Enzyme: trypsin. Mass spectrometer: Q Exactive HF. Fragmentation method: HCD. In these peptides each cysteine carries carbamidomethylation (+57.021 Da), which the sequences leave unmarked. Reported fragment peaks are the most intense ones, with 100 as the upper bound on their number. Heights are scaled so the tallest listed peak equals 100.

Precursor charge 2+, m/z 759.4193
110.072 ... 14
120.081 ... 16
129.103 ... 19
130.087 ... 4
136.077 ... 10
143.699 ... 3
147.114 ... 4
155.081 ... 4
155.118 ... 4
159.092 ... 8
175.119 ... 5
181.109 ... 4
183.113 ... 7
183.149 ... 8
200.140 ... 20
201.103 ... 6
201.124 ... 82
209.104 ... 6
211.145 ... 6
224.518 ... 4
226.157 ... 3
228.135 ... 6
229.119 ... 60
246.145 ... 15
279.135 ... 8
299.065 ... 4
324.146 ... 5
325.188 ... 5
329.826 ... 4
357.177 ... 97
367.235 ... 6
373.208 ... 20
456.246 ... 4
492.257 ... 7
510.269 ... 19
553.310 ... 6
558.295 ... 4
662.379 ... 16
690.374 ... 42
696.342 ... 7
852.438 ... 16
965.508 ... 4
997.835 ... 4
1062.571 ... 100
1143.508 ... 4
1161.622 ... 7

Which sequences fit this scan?
DIQVPIGVWHPEK (probable, 90%)

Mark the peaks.
110.072 -> Imm-H | 129.103 -> y1-18 | 130.087 -> y1-17 | 147.114 -> y1 | 159.092 -> Imm-W | 183.149 -> internal-PI-28 | 200.140 -> internal-QV-28 | 201.124 -> a2 | 211.145 -> internal-PI | 228.135 -> internal-QV | 229.119 -> b2 | 324.146 -> internal-WH | 325.188 -> internal-QVP | 357.177 -> b3 | 367.235 -> internal-VPIG | 373.208 -> y3 | 456.246 -> b4 | 492.257 -> y4-18 | 510.269 -> y4 | 553.310 -> internal-PIGVW | 690.374 -> internal-PIGVWH | 696.342 -> y5 | 852.438 -> y7 | 965.508 -> y8 | 1062.571 -> y9 | 1161.622 -> y10

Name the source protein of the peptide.
S-adenosyl-L-methionine-dependent methyltransferase (SMACR_12884, A0A8S8ZBU3), residues 291 to 303; the same sequence is also encoded elsewhere (other genes: 1).

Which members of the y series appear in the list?
y1, y3, y4, y5, y7, y8, y9 and y10.

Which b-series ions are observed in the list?
b2, b3 and b4.

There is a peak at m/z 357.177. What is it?
m/z 357.177: b3, the first 3 residues (DIQ), charge 1+.